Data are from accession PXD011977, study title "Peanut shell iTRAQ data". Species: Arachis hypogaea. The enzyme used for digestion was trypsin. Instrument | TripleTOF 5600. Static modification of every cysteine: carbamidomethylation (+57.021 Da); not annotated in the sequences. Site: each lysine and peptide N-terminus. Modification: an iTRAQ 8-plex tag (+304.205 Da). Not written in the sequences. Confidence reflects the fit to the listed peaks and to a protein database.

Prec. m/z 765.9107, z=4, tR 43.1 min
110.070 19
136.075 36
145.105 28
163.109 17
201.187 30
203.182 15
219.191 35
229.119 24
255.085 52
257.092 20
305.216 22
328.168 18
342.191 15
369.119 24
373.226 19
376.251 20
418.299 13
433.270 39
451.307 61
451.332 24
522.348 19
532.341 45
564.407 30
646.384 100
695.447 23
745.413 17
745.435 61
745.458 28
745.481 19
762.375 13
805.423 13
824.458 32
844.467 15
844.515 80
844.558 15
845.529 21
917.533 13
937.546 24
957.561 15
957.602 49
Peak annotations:
Y immonium 136.08
whole tag 305.22
b1+ 376.25
b2+ 433.27
b3+ 532.34
y2+ 564.41
b4+ 646.38
y3+ 695.45
b5+ 745.46
b6+ 844.52
b7+ 957.60
Peptide call: AGVNVVILDSSQGNSSYQLEMIK
P(correct): 90%
Chemical formula: C119[13C]14H222N34[15N]2O43S; Matched intensity: 41%; Bonds covered: 9 of 22